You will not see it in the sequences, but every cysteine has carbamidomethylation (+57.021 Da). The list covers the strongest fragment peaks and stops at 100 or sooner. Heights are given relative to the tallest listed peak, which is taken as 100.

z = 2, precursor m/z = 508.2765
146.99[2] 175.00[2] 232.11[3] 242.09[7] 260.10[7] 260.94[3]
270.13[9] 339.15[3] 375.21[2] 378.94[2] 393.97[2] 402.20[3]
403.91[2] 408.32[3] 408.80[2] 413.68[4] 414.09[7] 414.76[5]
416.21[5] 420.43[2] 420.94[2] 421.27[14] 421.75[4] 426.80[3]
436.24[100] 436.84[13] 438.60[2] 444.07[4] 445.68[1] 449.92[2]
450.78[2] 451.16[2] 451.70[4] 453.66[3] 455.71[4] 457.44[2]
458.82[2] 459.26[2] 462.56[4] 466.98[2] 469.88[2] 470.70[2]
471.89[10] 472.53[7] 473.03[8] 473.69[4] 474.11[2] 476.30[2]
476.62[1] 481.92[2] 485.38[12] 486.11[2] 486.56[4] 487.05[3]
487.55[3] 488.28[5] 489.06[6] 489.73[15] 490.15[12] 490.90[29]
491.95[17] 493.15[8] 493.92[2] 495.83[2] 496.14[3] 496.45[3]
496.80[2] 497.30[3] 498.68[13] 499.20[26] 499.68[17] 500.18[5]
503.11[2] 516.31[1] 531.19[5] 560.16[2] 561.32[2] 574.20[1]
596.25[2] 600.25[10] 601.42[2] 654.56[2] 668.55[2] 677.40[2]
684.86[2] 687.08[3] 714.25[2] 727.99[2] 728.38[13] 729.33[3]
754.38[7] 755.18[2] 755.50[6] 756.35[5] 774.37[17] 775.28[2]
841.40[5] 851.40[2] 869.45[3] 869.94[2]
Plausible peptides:
#1 SSIQDPQLK, confident
Backbone bonds with an ion: 5 of 8
Precursor neutral mass: 1014.538 Da
Identified fragments:
- 270.13: b3-H2O
- 416.21: b4
- 421.27: y7++
- 485.38: y4
- 499.20: prec-H2O++
- 531.19: b5
- 600.25: y5
- 601.42: y5 iso1
- 728.38: y6
- 729.33: y6 iso1
- 869.45: b8

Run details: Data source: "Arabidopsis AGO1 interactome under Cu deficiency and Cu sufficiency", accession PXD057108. This sample is of Arabidopsis thaliana origin. Recorded for this sample: strain: Col-0; material: seedlings; time: 12 days growth; extract: Strep-Tactin affinity purification of TST-AGO1 complexes. Proteolytic enzyme: trypsin. The fragmentation method was CID, and the measurements were made on Orbitrap Fusion. Fragment masses are of low resolution, good to about 0.5 m/z.